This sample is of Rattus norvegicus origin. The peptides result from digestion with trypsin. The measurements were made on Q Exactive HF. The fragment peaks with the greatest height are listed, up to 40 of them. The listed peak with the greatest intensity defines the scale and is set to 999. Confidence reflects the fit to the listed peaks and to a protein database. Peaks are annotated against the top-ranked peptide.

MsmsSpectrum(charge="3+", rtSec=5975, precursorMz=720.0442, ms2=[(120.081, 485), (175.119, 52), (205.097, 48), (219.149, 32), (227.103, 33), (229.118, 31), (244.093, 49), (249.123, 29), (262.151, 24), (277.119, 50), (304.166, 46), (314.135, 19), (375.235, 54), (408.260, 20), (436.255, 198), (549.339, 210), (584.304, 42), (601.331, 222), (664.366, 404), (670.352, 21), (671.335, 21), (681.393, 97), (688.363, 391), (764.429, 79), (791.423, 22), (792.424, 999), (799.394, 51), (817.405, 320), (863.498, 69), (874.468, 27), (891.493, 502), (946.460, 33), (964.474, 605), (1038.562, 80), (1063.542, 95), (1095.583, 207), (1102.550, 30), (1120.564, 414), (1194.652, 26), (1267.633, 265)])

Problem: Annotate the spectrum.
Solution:
m/z 792.424: b4
m/z 964.474: y8
m/z 891.493: b5
m/z 120.081: immonium F
m/z 1120.564: y10
m/z 664.366: b3
m/z 688.363: y6
m/z 817.405: y7
m/z 1267.633: y11
m/z 601.331: y5
m/z 549.339: b2
m/z 1095.583: b7
m/z 436.255: b1
m/z 1063.542: y9
m/z 1038.562: b6
m/z 764.429: a4
m/z 863.498: a5
m/z 375.235: y3
m/z 175.119: y1
m/z 799.394: y7-H2O
m/z 277.119: int. FE
m/z 244.093: int. DQ
m/z 205.097: int. FG
m/z 304.166: int. VFG
m/z 584.304: y5-NH3
m/z 227.103: int. PE
m/z 946.460: y8-H2O
m/z 229.118: int. ID
m/z 1102.550: y10-H2O
m/z 249.123: int. FE-CO
m/z 874.468: b5-NH3
m/z 1194.652: b8
m/z 262.151: y2
m/z 670.352: y6-H2O
m/z 671.335: y6-NH3
m/z 408.260: a1
m/z 314.135: int. ESP

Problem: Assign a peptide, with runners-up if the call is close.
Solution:
1) (tmtpro)-MIDQVFGVFESPELSR	high

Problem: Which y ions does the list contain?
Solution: y1, y2, y3, y5, y6, y7, y8, y9, y10 and y11.

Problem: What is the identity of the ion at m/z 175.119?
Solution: m/z 175.119 = y1; the last residue (R), charge 1+.

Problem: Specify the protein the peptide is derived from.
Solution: Centrosomal protein 170B (Cep170b, D4A1G8), residues 585 to 600.

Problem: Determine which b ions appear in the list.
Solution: b1, b2, b3, b4, b5, b6, b7 and b8.